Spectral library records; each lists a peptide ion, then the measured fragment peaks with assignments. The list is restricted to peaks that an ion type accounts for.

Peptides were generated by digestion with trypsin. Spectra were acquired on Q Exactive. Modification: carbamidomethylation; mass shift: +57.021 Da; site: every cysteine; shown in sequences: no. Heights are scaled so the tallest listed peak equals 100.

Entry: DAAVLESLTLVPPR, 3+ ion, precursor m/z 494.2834
102.055 / 63 Imm-E; 158.092 / 16 y1-NH3; 159.075 / 53 a2; 175.118 / 32 y1; 185.115 / 9 y3(2+); 187.070 / 53 b2; 240.097 / 10 b3-H2O; 258.107 / 46 b3; 357.175 / 9 b4; 369.224 / 100 y3
468.291 / 49 y4; 682.424 / 29 y6
How sure: very strong, 99%

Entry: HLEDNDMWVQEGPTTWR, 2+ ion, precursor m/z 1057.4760
159.092 / 1 Imm-W; 175.119 / 10 y1; 223.156 / 47 a2; 251.151 / 58 b2; 344.171 / 4 y2-NH3; 361.199 / 5 y2; 362.182 / 24 b3-H2O; 380.193 / 5 b3; 445.220 / 2 y3-NH3; 462.247 / 2 y3
477.212 / 1 b4-H2O; 495.221 / 11 b4; 563.294 / 1 y4; 609.263 / 4 b5; 643.318 / 2 y5-NH3; 660.347 / 10 y5; 700.343 / 4 y6-NH3; 706.277 / 4 b6-H2O; 707.269 / 7 b6-NH3; 717.369 / 55 y6
724.291 / 22 b6; 827.336 / 3 a7; 838.309 / 1 b7-NH3; 846.411 / 23 y7; 855.333 / 15 b7; 956.462 / 2 y8-H2O; 957.442 / 11 y8-NH3; 974.470 / 46 y8; 1013.411 / 9 a8; 1024.391 / 2 b8-NH3
1041.411 / 16 b8; 1073.540 / 47 y9; 1112.485 / 2 a9; 1140.483 / 15 b9; 1259.619 / 47 y10; 1268.533 / 8 b10; 1390.658 / 57 y11; 1397.577 / 7 b11; 1505.687 / 12 y12; 1619.733 / 37 y13
1734.763 / 36 y14; 1845.783 / 22 y15-H2O; 1863.801 / 100 y15; 1976.883 / 31 y16
How sure: very strong, 99%

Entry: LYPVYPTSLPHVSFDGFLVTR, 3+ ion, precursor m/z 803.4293
110.071 / 9 Imm-H; 120.081 / 9 Imm-F; 136.076 / 49 Imm-Y; 169.134 / 62 int PV-CO; 175.119 / 6 y1; 197.129 / 53 int PV; 199.108 / 7 int PT; 207.123 / 2 int PH-CO; 233.128 / 2 int YP-CO; 235.120 / 25 int PH
249.160 / 25 a2; 261.123 / 4 int YP; 268.130 / 14 int PTS-H2O; 277.155 / 7 b2; 286.140 / 9 int PTS; 360.190 / 14 int YPV; 399.224 / 3 int PTSL; 692.409 / 33 y6; 807.439 / 3 y7; 954.497 / 11 y8
968.504 / 2 y17(2+); 1041.533 / 49 y9; 1140.617 / 16 y10; 1374.720 / 100 y12; 1772.926 / 20 y16
How sure: very strong, 99%